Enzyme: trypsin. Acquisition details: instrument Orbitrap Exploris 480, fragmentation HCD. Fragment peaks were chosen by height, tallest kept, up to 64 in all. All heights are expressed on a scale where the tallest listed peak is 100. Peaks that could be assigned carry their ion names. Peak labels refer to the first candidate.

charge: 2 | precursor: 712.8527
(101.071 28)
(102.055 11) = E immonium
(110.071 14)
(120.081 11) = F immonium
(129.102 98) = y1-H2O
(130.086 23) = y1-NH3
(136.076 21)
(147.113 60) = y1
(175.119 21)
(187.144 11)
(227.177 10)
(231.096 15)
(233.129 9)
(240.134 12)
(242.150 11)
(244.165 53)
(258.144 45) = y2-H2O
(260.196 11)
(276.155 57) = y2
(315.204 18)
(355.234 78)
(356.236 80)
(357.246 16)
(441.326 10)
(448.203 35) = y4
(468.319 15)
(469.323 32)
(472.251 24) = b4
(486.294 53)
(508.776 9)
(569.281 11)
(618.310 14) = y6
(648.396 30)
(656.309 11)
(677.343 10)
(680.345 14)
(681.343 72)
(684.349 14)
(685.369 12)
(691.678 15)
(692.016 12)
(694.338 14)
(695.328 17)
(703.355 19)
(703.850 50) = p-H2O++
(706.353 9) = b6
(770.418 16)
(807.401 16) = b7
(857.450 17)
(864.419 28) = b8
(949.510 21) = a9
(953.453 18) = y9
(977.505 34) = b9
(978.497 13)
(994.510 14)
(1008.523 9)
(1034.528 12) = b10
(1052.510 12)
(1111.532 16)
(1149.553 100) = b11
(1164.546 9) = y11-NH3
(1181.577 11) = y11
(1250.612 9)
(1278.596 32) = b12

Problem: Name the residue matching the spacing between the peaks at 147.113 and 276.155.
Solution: Delta = 129.042; match: glutamate (E) (residue mass 129.043).

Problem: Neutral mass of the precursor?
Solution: 1423.691 Da, which is the difference m/z − 1.00728 multiplied by 2.

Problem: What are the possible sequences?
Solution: SRLDSFTGIGDEK
Confidence: 0.99
Lower-ranked matches: none
Probable co-eluting peptide: VGGAFHSPLMNPAK, charge 2, m/z 713.37; its peaks: y3 315.204, b6 569.281, y7 770.418, y8 857.450, y9 994.510, b11 1111.532